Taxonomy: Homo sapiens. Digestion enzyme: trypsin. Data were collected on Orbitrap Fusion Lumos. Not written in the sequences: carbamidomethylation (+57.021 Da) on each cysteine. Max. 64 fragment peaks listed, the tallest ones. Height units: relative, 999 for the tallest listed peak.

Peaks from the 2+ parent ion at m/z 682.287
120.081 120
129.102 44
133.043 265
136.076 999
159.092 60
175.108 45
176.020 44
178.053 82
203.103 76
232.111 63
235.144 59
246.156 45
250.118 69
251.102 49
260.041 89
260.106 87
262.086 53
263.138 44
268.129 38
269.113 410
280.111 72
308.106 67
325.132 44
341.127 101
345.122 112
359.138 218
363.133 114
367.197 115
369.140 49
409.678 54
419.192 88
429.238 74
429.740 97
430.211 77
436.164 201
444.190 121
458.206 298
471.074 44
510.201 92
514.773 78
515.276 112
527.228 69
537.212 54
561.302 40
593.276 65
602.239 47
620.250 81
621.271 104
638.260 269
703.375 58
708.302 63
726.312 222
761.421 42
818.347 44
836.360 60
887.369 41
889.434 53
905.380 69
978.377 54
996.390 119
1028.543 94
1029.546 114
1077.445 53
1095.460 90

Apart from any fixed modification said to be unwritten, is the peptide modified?
No, nothing to report.

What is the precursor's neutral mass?
First m/z − 1.00728, then × 2: 1362.559 Da.

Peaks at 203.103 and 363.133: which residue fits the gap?
Measured gap 160.030 versus residue mass 160.031: a match to cysteine (C) with carbamidomethylation.

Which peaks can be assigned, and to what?
269.11 → y2
726.31 → y6
203.10 → b2
363.13 → b3
510.20 → b4
638.26 → b5
836.36 → b7
996.39 → b8
1095.46 → b9
251.10 → y2-18
708.30 → y6-18
345.12 → b3-18
620.25 → b5-18
818.35 → b7-18
978.38 → b8-18
1077.45 → b9-18
175.11 → a2
232.11 → internal CV-28
235.14 → internal VY-28
260.11 → internal CV
262.09 → internal TC
263.14 → internal VY
280.11 → internal CF-28
308.11 → internal CF
341.13 → internal PTC-18
359.14 → internal PTC
436.16 → internal CFQ
458.21 → internal PTCV
537.21 → internal TCFQ
621.27 → internal PTCVY
120.08 → Imm-F
133.04 → Imm-C(cam)
136.08 → Imm-Y

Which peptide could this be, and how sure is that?
TTCFQPTCVYS
Posterior probability: 99%

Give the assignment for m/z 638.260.
At m/z 638.260 the ion is b5, which denotes the first 5 residues (TTCFQ), charge 1+.